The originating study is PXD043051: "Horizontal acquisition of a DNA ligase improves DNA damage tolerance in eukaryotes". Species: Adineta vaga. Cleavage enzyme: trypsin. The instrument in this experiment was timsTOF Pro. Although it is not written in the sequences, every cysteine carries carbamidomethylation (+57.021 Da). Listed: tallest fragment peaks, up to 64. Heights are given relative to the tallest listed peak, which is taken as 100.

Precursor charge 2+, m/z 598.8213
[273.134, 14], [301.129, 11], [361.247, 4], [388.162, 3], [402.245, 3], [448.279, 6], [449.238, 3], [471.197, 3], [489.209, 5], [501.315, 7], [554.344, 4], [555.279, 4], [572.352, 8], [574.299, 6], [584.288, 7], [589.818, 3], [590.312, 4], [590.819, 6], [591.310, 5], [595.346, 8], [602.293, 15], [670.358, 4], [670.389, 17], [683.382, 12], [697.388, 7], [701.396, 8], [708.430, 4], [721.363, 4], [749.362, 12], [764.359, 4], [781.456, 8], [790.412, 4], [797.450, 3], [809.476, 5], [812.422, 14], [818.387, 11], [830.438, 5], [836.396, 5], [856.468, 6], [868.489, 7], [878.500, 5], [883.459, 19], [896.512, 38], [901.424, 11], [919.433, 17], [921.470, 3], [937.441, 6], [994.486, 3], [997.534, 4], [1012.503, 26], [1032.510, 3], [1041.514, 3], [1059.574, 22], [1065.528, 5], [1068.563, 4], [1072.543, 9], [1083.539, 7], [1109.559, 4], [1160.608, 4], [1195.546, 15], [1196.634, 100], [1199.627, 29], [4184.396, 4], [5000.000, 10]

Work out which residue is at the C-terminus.
It is lysine (K).

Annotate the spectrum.
y3+	361.247
y4+	448.279
y5+	595.346
y6+	708.430
y7+	809.476
y8+	896.512
y9+	1059.574
b2+	301.129
b3+	388.162
b4+	489.209
b5+	602.293
b6+	749.362
b7+	836.396
b8+	937.441
y8-H2O+	878.500
b4-H2O+	471.197
b5-H2O+	584.288
b7-H2O+	818.387
b8-H2O+	919.433
b9-H2O+	1032.510
a2+	273.134
a5+	574.299
a6+	721.363
prec-H2O++	589.818
prec-NH3++	590.312
prec+	1196.634
int STLF	449.238

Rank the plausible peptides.
HYSTLFSTIK (very high, 99%)

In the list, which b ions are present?
b2, b3, b4, b5, b6, b7 and b8.